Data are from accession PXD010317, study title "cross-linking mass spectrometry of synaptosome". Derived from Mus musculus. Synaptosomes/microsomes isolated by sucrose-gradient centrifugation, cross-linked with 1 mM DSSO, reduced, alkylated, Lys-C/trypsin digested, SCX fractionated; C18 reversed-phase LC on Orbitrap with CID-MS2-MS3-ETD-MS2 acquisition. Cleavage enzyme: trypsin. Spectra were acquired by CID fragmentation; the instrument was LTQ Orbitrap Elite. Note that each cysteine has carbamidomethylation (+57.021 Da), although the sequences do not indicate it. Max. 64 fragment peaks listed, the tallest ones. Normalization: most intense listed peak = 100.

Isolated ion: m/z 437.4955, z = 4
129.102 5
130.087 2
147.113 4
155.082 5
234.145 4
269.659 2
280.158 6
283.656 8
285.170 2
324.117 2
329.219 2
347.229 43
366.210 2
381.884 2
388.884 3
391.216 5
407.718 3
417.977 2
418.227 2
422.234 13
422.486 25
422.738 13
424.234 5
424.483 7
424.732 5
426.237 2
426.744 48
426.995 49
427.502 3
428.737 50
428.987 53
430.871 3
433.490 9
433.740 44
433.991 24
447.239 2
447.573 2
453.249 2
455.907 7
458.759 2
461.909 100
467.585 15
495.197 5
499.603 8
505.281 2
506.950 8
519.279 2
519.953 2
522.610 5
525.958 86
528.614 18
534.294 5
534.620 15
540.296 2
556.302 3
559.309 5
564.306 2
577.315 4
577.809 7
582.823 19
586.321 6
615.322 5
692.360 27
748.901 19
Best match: K[+43.0058]GPTRPPRPGTPDLSK
Confidence: 50%
Close rivals: [+43.0058]-KGPTRPPRPGTPDLSK - 20%; none of these - 30%
The doubt is over which residue is modified.
Annotated peaks, taking the likeliest candidate: 129.102 (y1-H2O); 130.087 (y1-NH3); 147.113 (y1); 155.082 (b3-NH3++); 234.145 (y2); 280.158 (y5++); 283.656 (b5-NH3++); 329.219 (y3-H2O); 347.229 (y3); 388.884 (y11+++); 407.718 (y8++); 458.759 (b8-NH3++); 467.585 (b13+++); 505.281 (b14+++); 506.950 (y14+++); 525.958 (y15+++); 534.294 (y10++); 559.309 (y5); 582.823 (y11++); 586.321 (b11-NH3++); 692.360 (b13-NH3++); 748.901 (b14-NH3++)